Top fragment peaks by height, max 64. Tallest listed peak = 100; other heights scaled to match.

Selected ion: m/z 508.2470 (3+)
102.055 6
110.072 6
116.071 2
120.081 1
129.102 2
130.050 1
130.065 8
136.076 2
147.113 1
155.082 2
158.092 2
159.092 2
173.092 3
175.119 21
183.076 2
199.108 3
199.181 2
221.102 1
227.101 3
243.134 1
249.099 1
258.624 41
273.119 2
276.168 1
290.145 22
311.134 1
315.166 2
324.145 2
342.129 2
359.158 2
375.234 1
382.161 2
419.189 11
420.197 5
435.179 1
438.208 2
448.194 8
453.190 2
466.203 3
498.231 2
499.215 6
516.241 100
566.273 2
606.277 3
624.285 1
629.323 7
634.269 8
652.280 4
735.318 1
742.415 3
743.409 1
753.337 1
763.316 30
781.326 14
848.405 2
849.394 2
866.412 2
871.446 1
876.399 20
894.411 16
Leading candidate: EAQHWELLPEDR - very strong
Theoretical neutral mass: 1521.7212 Da
Precursor error: -1.3 ppm
Bonds covered: 8 of 11
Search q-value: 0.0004
Protein's organism: Mus musculus
Ion assignments:
- y1, 175.119
- y2, 290.145
- y3, 419.189
- y4, 516.241
- y4++, 258.624
- y5, 629.323
- y5++, 315.166
- y6, 742.415
- y7, 871.446
- b4, 466.203
- b5, 652.280
- b6, 781.326
- b7, 894.411
- y1-NH3, 158.092
- y2-NH3, 273.119
- y4-H2O, 498.231
- y4-NH3, 499.215
- b2-H2O, 183.076
- b3-H2O, 311.134
- b4-H2O, 448.194
- b5-H2O, 634.269
- b6-H2O, 763.316
- b6-H2O++, 382.161
- b7-H2O, 876.399
- a1, 102.055
- a2, 173.092
- a4, 438.208
- a5, 624.285
- a7, 866.412
- int. PE-CO, 199.108
- int. PE, 227.101
- int. EL, 243.134
- int. HW, 324.145
- int. PED, 342.129
- int. HWE-H2O, 435.179
- int. HWE, 453.190
- int. HWEL, 566.273
- immonium H, 110.072
- immonium W, 159.092

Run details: Sample organism: Mus musculus. The sample: material: cerebrospinal fluid; time: adult. Digestion was done with trypsin. Spectra from Q Exactive, fragmentation method HCD.